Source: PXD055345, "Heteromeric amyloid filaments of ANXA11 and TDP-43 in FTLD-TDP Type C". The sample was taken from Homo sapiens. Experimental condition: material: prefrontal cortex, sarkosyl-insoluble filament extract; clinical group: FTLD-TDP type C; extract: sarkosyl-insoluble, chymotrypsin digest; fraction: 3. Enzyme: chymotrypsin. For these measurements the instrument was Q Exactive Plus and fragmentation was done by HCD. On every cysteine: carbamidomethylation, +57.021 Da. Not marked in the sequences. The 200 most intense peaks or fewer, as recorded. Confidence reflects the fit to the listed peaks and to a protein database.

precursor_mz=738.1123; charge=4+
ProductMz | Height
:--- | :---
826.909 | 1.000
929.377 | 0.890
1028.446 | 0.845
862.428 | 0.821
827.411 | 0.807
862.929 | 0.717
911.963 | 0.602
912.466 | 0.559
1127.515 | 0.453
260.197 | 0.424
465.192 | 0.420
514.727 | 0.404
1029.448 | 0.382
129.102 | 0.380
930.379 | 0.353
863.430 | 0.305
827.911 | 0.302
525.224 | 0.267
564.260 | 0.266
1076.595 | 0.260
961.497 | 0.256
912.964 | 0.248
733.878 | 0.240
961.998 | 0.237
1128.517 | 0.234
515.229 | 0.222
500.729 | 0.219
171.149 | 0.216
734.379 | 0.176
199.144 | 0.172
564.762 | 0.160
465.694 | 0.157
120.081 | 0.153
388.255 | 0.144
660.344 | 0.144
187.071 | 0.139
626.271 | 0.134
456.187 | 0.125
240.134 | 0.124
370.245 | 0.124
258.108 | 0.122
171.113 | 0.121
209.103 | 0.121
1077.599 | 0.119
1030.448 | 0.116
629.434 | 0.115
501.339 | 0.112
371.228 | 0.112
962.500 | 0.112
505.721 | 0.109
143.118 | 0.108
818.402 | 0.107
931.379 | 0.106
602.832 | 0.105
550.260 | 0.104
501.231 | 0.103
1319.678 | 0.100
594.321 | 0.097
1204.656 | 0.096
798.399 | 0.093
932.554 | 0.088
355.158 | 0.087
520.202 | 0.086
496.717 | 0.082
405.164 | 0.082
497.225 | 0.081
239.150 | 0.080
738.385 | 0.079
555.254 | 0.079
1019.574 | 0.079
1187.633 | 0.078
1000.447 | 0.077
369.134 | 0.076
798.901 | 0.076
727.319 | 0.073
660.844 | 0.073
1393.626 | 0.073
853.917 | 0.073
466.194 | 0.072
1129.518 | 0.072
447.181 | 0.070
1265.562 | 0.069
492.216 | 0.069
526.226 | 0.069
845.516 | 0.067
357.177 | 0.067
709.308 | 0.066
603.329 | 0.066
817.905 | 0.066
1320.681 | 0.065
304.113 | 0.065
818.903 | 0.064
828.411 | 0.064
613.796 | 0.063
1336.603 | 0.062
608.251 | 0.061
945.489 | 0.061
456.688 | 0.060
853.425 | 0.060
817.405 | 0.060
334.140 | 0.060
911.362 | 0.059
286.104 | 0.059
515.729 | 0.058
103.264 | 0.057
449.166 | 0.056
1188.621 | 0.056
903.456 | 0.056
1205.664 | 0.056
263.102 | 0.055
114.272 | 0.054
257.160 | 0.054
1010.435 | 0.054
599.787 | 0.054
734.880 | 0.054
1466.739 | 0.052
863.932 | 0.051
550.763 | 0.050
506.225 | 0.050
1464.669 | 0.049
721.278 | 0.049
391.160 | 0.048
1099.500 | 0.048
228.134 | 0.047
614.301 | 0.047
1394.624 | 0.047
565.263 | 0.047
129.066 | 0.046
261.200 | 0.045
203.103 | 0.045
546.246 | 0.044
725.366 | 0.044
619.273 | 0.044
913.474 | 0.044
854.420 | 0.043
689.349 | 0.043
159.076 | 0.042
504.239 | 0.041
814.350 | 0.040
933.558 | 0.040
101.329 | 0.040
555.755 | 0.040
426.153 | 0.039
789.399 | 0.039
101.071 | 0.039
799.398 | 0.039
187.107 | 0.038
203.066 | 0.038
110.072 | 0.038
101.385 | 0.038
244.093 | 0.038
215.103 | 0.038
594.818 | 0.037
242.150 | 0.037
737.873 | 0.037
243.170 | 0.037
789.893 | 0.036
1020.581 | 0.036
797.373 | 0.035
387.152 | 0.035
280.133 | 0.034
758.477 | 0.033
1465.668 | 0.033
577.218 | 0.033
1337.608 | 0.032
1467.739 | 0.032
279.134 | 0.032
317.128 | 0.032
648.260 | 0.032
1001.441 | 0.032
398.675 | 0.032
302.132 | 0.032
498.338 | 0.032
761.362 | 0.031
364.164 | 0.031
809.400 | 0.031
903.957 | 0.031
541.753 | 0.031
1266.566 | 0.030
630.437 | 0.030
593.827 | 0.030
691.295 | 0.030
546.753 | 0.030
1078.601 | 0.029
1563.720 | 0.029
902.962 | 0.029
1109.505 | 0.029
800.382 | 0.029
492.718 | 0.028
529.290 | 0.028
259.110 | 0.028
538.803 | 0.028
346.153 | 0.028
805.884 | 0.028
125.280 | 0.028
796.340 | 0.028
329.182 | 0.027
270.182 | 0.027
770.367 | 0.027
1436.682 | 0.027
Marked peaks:
101.071  immonium Q
110.072  immonium H
120.081  immonium F
129.066  int AG
143.118  int VA-CO
159.076  int GE-CO
171.113  int VA
171.149  int VV-CO
187.071  int GE
187.107  int DV-CO
199.144  int VV
203.066  int SD
203.103  int TT
209.103  b(2)
215.103  int DV
228.134  int VAG
242.150  int IQ
243.170  y(2)-NH3
244.093  int DQ
257.160  int QK
258.108  int AGE
259.110  int AGE iso1
260.197  y(2)
261.200  y(2) iso1
263.102  int FD
270.182  int VVA
286.104  int TSD-H2O
302.132  int SDV
304.113  int TSD
317.128  int CGV
334.140  int GEF
355.158  b(7)-H2O 2+
357.177  int VAGE
364.164  b(7) 2+
369.134  b(3)
370.245  y(3)-H2O
371.228  y(3)-NH3
388.255  y(3)
391.160  int FDQ
398.675  b(8)-H2O 2+
405.164  int TTSD
426.153  b(4)
449.166  int GEFD
456.187  b(9)-H2O 2+
456.688  b(9)-H2O 2+ iso1
465.192  b(9) 2+
465.694  b(9) 2+ iso1
466.194  b(9) 2+ iso2
497.225  a(5)
498.338  int KIQK
501.339  y(4)
505.721  b(10)-H2O 2+
506.225  b(10)-H2O 2+ iso1
514.727  b(10) 2+
515.229  b(10) 2+ iso1
515.729  b(10) 2+ iso2
520.202  int EFDQ
525.224  b(5)
526.226  b(5) iso1
538.803  y(10) 2+
555.254  b(11)-H2O 2+
555.755  b(11)-H2O 2+ iso1
564.260  b(11) 2+
564.762  b(11) 2+ iso1
565.263  b(11) 2+ iso2
593.827  y(11)-H2O 2+
594.321  y(11)-NH3 2+
594.818  y(11)-NH3 2+ iso1
602.832  y(11) 2+
603.329  y(11) 2+ iso1
613.796  b(12) 2+
614.301  b(12) 2+ iso1
626.271  b(6)
629.434  y(5)
630.437  y(5) iso1
660.344  y(12) 2+
660.844  y(12) 2+ iso1
709.308  b(7)-H2O
725.366  y(13)-NH3 2+
727.319  b(7)
733.878  y(13) 2+
734.379  y(13) 2+ iso1
734.880  y(13) 2+ iso2
758.477  y(6)
789.399  y(14)-H2O 2+
796.340  b(8)-H2O
798.399  y(14) 2+
798.901  y(14) 2+ iso1
799.398  y(14) 2+ iso2
814.350  b(8)
817.905  y(15)-H2O 2+
818.402  y(15)-NH3 2+
818.903  y(15)-NH3 2+ iso1
826.909  y(15) 2+
827.411  y(15) 2+ iso1
827.911  y(15) 2+ iso2
828.411  y(15) 2+ iso3
845.516  y(7)
853.425  y(16)-H2O 2+
853.917  y(16)-NH3 2+
854.420  y(16)-NH3 2+ iso1
862.428  y(16) 2+
862.929  y(16) 2+ iso1
863.430  y(16) 2+ iso2
863.932  y(16) 2+ iso3
902.962  y(17)-H2O 2+
903.456  y(17)-NH3 2+
903.957  y(17)-NH3 2+ iso1
911.362  b(9)-H2O
911.963  y(17) 2+
912.466  y(17) 2+ iso1
912.964  y(17) 2+ iso2
929.377  b(9)
930.379  b(9) iso1
931.379  b(9) iso2
961.497  y(18) 2+
961.998  y(18) 2+ iso1
962.500  y(18) 2+ iso2
1000.447  b(20)-H2O 2+
1010.435  b(10)-H2O
1019.574  y(9)
1020.581  y(9) iso1
1028.446  b(10)
1029.448  b(10) iso1
1030.448  b(10) iso2
1076.595  y(10)
1077.599  y(10) iso1
1078.601  y(10) iso2
1109.505  b(11)-H2O
1127.515  b(11)
1128.517  b(11) iso1
1129.518  b(11) iso2
1187.633  y(11)-NH3
1204.656  y(11)
1205.664  y(11) iso1
1319.678  y(12)
1320.681  y(12) iso1
1466.739  y(13)
1467.739  y(13) iso1
Candidates: {"AHCGVTTSDVVVAGEFDQGSSSEKIQKL": "near certain, 99%"}
Formula: C124H201N35O46S; Monoisotopic mass: 2948.4186 Da; Precursor error: +0.5 ppm; Share of listed intensity explained: 85%; Bond coverage: 24 of 27; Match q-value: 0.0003; Source protein: Chymotrypsinogen A (P00766); Protein positions: 56-83; Precursor neutral mass: 2948.420 Da; Residues the ladder does not order: A1-H2, K27-L28